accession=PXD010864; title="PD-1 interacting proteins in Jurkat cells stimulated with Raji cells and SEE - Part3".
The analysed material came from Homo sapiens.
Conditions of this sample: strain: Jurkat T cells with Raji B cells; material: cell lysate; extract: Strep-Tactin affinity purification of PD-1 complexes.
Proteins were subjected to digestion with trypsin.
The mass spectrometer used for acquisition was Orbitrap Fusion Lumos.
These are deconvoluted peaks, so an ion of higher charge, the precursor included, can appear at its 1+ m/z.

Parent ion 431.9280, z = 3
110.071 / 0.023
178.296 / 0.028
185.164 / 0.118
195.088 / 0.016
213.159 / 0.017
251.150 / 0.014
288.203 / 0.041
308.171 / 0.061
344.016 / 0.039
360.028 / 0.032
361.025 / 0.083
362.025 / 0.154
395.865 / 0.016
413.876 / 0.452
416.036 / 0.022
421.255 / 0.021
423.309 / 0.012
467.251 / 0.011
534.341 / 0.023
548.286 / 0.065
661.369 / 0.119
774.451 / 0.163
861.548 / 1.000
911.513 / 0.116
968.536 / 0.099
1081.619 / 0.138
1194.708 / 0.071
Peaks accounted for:
- 288.203: y2 +LR
- 548.286: y4 +ME
- 661.369: y5 +L
- 774.451: y6 +L
- 911.513: y7 +H
- 968.536: y8 +G
- 1081.619: y9 +L
- 1194.708: y10 +L
- 213.159: b2 +VL
- 185.164: a2
- 308.171: LGH internal
- 421.255: LLGH internal
- 110.071: Imm-H
Likeliest peptide: VLLGHLLMELR
Estimated confidence: 99%
Also possible: none close
PTMs: none
Share of listed intensity explained: 36%
Bonds covered: 8 of 10
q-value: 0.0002
Protein match: Fc receptor-like A (FCRLA, Q7L513)
Organism: Homo sapiens